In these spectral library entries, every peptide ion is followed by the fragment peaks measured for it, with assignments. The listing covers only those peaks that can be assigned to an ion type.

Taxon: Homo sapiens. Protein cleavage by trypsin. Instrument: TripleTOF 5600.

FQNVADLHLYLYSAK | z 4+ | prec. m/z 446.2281
MZ:84.08 int:41 ion:immonium K-NH3
MZ:86.09 int:67 ion:immonium L/I
MZ:110.07 int:37 ion:immonium H
MZ:120.08 int:97 ion:immonium F
MZ:129.10 int:29 ion:y1-H2O
MZ:136.07 int:100 ion:immonium Y
MZ:147.11 int:58 ion:y1
MZ:276.14 int:79 ion:b2
MZ:305.18 int:42 ion:y3
MZ:366.18 int:37 ion:int. DLH
MZ:390.18 int:84 ion:b3
MZ:468.24 int:50 ion:y4
MZ:489.24 int:37 ion:b4
MZ:647.35 int:51 ion:y11^2
MZ:857.48 int:37 ion:y7
Probability: 0.90

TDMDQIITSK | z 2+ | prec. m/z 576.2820
MZ:86.10 int:10 ion:immonium L/I
MZ:104.05 int:15 ion:immonium M
MZ:147.11 int:8 ion:y1
MZ:217.08 int:55 ion:b2
MZ:234.15 int:31 ion:y2
MZ:244.09 int:30 ion:int. DQ
MZ:247.07 int:16 ion:int. DM
MZ:330.11 int:11 ion:b3-H2O
MZ:335.19 int:54 ion:y3
MZ:362.10 int:11 ion:int. DMD
MZ:375.13 int:13 ion:int. MDQ
MZ:448.27 int:35 ion:y4
MZ:490.16 int:11 ion:int. DMDQ
MZ:561.36 int:53 ion:y5
MZ:573.20 int:17 ion:b5-H2O
MZ:591.21 int:8 ion:b5
MZ:686.29 int:12 ion:b6-H2O
MZ:689.43 int:22 ion:y6
MZ:787.43 int:11 ion:y7-NH3
MZ:799.35 int:9 ion:b7-H2O
MZ:804.44 int:80 ion:y7
MZ:817.39 int:15 ion:b7
MZ:935.49 int:100 ion:y8
MZ:1050.52 int:24 ion:y9
Probability: 0.99